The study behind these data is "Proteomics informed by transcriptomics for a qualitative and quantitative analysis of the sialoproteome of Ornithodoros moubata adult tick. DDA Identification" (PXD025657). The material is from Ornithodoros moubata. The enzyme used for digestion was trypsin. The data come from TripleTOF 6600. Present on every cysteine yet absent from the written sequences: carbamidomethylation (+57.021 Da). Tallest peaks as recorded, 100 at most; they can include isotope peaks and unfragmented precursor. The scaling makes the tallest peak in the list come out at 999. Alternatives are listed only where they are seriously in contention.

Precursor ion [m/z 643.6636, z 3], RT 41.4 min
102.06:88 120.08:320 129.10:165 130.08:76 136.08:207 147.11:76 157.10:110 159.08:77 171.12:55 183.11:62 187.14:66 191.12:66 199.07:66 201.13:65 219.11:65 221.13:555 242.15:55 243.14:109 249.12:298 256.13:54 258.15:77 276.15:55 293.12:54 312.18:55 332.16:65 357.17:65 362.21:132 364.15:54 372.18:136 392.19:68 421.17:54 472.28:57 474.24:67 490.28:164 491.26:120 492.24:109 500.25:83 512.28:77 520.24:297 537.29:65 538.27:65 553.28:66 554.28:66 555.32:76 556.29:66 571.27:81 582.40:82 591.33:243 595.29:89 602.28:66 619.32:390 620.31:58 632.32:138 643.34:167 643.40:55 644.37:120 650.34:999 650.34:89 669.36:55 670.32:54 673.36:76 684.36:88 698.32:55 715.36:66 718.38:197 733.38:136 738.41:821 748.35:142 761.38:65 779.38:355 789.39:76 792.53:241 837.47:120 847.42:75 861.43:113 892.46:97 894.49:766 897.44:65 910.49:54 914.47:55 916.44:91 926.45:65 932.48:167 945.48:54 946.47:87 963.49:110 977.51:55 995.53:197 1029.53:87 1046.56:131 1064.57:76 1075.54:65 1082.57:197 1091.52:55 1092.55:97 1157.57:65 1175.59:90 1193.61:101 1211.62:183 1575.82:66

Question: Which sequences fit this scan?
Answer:
- VGAEYVVESTGVFTTIEK (firm, 99%)

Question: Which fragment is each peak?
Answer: 147.11 (y(1)), 276.15 (y(2)), 591.33 (y(5)), 738.41 (y(6)), 837.47 (y(7)), 894.49 (y(8)), 995.53 (y(9)), 1082.57 (y(10)), 1211.62 (y(11)), 157.10 (b(2)), 357.17 (b(4)), 520.24 (b(5)), 619.32 (b(6)), 718.38 (b(7)), 847.42 (b(8)), 258.15 (y(2)-H2O), 472.28 (y(4)-H2O), 977.51 (y(9)-H2O), 1064.57 (y(10)-H2O), 1193.61 (y(11)-H2O), 916.44 (b(9)-H2O), 129.10 (a(2)), 492.24 (a(5)), 362.21 (int YVV), 364.15 (int AEY), 421.17 (int GAEY), 102.06 (immonium E), 120.08 (immonium F), 136.08 (immonium Y)

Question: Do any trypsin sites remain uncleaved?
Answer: No.